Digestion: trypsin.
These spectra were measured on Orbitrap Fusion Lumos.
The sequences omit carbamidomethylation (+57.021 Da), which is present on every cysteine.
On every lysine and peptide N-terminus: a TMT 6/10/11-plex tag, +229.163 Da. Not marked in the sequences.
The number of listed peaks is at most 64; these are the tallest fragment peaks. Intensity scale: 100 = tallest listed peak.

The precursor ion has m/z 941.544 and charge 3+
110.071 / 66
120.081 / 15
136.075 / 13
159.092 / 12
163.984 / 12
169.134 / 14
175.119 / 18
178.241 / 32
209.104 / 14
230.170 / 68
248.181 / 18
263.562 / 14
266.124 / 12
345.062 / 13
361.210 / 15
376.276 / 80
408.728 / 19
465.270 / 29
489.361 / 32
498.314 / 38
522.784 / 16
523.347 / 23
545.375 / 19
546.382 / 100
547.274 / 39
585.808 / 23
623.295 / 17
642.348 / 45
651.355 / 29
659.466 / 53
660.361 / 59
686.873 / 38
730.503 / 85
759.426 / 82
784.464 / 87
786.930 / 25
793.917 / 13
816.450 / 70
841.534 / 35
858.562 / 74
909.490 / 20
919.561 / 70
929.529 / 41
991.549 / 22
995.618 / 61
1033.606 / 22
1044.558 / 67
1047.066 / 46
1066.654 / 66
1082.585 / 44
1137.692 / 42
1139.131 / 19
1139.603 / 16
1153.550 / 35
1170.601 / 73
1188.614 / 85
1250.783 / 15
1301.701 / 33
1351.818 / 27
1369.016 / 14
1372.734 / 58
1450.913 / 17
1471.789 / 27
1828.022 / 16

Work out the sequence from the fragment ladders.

With a charge of 3+, the precursor at m/z 941.544 amounts to 2821.610 Da as a neutral molecule.

y series (read from the C-terminus; start 19.018, water plus a proton):
y1 376.276: +357.258 = K(+229.16)
y2 489.361: +113.085 = L/I
y3 546.382: +57.021 = G
y4 659.466: +113.084 = L/I
y5 730.503: +71.037 = A
y6 858.562: +128.059 = Q
y7 995.618: +137.056 = H
y8 1066.654: +71.036 = A
y9 1137.692: +71.038 = A
y10 1250.783: +113.091 = L/I
y11 1351.818: +101.035 = T
Last y ion to whole peptide (MH+): 1470.80 = an unread stretch

For the b series, read from the N-terminus and start from a proton (1.007):
b1 361.210: +360.203 = M with the terminal +229.16
b ion 547.274: +186.064 = a gap, perhaps W, or A + D, or E + G
b ion 660.361: +113.087 = L/I
b ion 759.426: +99.065 = V
b ion 816.450: +57.024 = G
b ion 929.529: +113.079 = L/I
b ion 1044.558: +115.029 = D
b ion 1188.614: +144.056 = a gap, perhaps G + S
b ion 1301.701: +113.087 = L/I
b ion 1372.734: +71.033 = A
b ion 1471.789: +99.055 = V

Putting the steps together: M{186.064}LVGLD{144.056}LAVTLAAHQALGLK. This is not a full sequence. Leu and Ile weigh the same, so both are written L.

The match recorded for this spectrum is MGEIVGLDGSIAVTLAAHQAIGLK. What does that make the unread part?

GE weighs 186.064, for the gap of 186.064.
GS weighs 144.053, for the gap of 144.056.
The whole peptide comes to 2821.614 Da, against 2821.610 measured.

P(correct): 0.99
Annotated peaks: 110.07 is immonium H; 209.10 is int(AH); 230.17 is tag ion; 266.12 is int(HQ); 361.21 is b1; 376.28 is y1; 489.36 is y2; 498.31 is y7 2+; 546.38 is y3; 547.27 is b3; 642.35 is b4-H2O; 659.47 is y4; 660.36 is b4; 730.50 is y5; 759.43 is b5; 816.45 is b6; 841.53 is y6-NH3; 858.56 is y6; 929.53 is b7; 995.62 is y7; 1044.56 is b8; 1047.07 is b19 2+; 1066.65 is y8; 1082.59 is b20 2+; 1137.69 is y9; 1139.13 is b21 2+; 1170.60 is b10-H2O; 1188.61 is b10; 1250.78 is y10; 1301.70 is b11; 1351.82 is y11; 1372.73 is b12; 1471.79 is b13; 1828.02 is b17